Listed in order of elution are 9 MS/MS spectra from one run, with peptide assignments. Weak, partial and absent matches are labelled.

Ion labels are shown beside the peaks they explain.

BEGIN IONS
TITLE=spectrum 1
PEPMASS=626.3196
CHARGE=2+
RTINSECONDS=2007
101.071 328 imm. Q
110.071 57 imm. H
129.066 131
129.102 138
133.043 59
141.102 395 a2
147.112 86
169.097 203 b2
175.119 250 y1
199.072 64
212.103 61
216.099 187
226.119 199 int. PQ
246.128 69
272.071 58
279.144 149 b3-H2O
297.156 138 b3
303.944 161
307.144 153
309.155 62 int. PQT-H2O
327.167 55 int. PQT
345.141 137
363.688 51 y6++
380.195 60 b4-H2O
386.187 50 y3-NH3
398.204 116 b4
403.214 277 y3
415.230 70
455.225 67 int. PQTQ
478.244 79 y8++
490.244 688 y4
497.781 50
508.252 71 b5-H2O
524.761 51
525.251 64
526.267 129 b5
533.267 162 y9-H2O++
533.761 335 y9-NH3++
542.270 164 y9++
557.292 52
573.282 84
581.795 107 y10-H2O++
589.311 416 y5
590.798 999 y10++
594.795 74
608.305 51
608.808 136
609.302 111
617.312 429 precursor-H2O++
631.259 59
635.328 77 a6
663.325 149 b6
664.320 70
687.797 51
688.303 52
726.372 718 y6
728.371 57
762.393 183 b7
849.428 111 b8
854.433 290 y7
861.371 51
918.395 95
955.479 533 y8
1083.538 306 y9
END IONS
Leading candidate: APQTQHVSPMR, high, 99%
PTMs: none; Species: Mus musculus

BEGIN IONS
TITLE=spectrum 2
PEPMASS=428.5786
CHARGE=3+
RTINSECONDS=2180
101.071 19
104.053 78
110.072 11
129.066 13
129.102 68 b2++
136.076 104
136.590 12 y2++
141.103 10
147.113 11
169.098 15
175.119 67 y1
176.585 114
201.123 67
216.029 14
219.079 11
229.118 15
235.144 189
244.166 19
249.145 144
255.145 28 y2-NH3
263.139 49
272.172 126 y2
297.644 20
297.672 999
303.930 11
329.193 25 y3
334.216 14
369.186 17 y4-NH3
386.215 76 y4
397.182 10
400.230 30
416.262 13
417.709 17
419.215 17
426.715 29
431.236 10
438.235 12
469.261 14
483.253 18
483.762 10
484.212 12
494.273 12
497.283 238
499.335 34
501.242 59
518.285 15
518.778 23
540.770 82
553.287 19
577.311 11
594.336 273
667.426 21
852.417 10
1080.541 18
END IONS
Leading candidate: KKALEATGPGGPR with an M+2 precursor, medium, 80%

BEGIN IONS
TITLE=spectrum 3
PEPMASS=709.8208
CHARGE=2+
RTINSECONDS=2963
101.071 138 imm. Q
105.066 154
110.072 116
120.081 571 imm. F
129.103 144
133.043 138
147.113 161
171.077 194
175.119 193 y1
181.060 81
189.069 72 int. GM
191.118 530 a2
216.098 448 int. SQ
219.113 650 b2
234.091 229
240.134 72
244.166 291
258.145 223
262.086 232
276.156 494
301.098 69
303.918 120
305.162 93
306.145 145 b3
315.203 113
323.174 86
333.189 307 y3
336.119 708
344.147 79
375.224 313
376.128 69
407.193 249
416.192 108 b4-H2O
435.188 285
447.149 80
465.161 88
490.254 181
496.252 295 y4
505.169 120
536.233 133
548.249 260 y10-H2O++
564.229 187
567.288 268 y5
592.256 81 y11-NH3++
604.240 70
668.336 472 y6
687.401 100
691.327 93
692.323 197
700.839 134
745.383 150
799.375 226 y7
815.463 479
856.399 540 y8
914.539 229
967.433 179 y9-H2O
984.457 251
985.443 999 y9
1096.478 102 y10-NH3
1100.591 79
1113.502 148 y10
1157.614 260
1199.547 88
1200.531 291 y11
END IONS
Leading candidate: FASQQ(deam)GMTAYGTR, fairly high, 90%; else FASQ(deam)QGMTAYGTR, very low, 10%
Too few site-determining ions to place the modification firmly.
PTMs: deamidation on Q5; Species: Mus musculus

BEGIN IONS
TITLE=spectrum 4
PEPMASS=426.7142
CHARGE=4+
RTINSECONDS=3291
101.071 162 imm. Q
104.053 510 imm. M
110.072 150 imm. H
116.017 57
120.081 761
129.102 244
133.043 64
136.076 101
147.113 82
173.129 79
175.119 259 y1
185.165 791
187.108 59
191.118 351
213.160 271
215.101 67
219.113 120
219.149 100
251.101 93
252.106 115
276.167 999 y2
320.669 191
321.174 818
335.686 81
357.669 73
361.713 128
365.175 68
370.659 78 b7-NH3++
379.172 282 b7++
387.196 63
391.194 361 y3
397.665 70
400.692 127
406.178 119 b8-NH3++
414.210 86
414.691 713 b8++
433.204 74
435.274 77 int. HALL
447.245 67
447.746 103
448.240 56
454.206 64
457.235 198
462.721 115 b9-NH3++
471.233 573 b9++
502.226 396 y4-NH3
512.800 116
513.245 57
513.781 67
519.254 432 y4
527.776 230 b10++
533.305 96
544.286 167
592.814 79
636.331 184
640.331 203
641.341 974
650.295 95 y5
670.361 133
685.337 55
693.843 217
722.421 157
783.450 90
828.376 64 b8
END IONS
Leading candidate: NPVHN(deam)GHALLMQDTR, medium, 70%; else N(deam)PVHNGHALLMQDTR, very low, 20%
Too few site-determining ions to place the modification firmly.
Species: Mus musculus

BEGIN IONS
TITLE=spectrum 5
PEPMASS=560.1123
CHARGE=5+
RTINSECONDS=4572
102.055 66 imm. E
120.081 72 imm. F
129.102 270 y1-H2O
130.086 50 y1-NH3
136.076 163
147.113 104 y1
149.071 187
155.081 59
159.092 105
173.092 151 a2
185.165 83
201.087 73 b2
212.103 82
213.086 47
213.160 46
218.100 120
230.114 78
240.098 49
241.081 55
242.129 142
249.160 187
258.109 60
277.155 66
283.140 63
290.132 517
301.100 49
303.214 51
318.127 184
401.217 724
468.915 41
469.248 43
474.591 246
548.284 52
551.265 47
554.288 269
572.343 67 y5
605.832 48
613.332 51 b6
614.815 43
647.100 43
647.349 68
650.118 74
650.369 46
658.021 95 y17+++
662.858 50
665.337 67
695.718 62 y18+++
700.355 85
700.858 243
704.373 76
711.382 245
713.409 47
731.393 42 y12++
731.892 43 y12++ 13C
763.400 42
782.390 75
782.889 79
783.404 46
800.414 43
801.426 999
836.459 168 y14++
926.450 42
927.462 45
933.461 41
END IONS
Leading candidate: AENGKLVIN(deam)GKPITIFQERDPTNIK, medium, 75%; else AEN(deam)GKLVINGKPITIFQERDPTNIK, very low, 5%; else AENGKLVINGKPITIFQERDPTNIK with an M+1 precursor, very low, 5%

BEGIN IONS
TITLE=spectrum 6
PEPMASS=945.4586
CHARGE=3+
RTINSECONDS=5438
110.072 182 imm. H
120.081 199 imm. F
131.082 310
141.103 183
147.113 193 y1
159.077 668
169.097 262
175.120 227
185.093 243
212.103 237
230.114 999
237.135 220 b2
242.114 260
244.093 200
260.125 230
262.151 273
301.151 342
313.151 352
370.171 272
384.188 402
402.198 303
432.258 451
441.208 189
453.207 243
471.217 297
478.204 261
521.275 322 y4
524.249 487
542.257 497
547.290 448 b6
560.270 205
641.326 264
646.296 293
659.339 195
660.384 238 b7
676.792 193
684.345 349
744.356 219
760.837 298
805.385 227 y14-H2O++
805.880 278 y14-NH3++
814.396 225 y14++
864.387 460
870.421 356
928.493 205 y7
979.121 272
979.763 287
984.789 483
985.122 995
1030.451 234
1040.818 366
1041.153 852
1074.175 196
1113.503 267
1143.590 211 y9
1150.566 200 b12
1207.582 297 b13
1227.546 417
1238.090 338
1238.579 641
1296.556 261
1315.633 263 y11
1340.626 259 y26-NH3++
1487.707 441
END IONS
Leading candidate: HVGPGVLSM(ox)ANAGPNTN(deam)GSQFFIC(cam)TIK, medium, 80%

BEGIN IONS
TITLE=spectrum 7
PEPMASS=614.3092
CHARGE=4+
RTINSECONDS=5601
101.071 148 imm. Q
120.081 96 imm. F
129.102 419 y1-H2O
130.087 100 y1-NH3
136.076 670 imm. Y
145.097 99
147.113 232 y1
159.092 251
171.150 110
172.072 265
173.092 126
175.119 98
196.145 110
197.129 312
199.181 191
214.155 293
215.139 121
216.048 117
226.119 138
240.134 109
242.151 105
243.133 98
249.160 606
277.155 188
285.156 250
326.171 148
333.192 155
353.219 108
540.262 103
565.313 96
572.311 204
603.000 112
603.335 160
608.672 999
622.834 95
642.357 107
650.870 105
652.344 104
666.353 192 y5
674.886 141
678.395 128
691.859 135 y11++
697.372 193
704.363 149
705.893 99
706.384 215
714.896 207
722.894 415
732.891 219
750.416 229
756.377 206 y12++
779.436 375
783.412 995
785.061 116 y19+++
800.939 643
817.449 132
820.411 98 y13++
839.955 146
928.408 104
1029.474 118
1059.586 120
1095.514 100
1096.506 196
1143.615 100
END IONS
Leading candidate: TN(deam)EKVELQELNDRFANYIEK, medium, 65%; else TNEKVELQELNDRFANYIEK with an M+1 precursor, very low, 10%
A deamidated peptide is hard to tell from a heavier isotope of the unmodified one.

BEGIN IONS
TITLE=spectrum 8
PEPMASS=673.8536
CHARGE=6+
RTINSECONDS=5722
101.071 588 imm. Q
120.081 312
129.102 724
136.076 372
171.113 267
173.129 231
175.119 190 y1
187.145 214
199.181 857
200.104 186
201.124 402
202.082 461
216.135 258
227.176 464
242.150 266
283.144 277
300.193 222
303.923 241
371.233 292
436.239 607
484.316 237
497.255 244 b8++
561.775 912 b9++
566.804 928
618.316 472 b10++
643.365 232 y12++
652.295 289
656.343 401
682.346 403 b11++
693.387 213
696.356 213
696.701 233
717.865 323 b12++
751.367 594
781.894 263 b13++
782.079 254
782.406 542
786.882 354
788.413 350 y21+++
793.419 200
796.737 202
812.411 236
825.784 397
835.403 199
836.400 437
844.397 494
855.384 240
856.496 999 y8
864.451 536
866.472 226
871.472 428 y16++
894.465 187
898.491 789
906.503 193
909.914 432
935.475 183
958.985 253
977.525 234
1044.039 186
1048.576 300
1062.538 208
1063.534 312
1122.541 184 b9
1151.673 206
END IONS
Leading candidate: KLHDEEIQELQAQIQEQHVQ(deam)IDVDVSKPDLTAALR, low, 40%; else KLHDEEIQELQAQIQEQHVQIDVDVSKPDLTAALR with an M+1 precursor, very low, 20%; else KLHDEEIQELQAQIQ(deam)EQHVQIDVDVSKPDLTAALR, very low, 5%; else KLHDEEIQELQAQIQEQ(deam)HVQIDVDVSKPDLTAALR, very low, 5%

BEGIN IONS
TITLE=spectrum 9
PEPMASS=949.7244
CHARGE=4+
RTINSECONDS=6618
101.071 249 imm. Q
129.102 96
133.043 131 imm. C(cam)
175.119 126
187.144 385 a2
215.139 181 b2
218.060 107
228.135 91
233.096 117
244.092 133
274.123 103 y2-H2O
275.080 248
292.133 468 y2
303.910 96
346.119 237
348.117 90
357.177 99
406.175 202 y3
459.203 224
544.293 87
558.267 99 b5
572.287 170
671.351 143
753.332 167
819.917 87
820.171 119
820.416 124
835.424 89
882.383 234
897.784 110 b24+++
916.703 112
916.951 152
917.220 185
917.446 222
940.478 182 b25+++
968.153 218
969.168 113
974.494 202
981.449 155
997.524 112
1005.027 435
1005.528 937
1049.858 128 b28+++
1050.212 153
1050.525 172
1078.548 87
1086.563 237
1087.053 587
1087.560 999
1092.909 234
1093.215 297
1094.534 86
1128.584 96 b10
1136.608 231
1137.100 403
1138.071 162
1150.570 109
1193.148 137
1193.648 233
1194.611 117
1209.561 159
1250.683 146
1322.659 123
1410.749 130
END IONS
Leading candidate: TIDDLEEKLAQAKEENVGLHQTLDQTLNELNC(cam)I with an M+1 precursor, low, 45%; else TIDDLEEKLAQAKEEN(deam)VGLHQTLDQTLNELNC(cam)I, very low, 20%; else TIDDLEEKLAQAKEENVGLHQTLDQTLN(deam)ELNC(cam)I, very low, 15%

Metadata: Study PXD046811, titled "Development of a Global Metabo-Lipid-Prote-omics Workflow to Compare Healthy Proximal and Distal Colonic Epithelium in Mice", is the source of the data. This sample is of Mus musculus origin. Conditions of this sample: genotype: wild type; health: healthy. Digest: trypsin. Acquisition details: instrument Q Exactive HF-X, fragmentation HCD.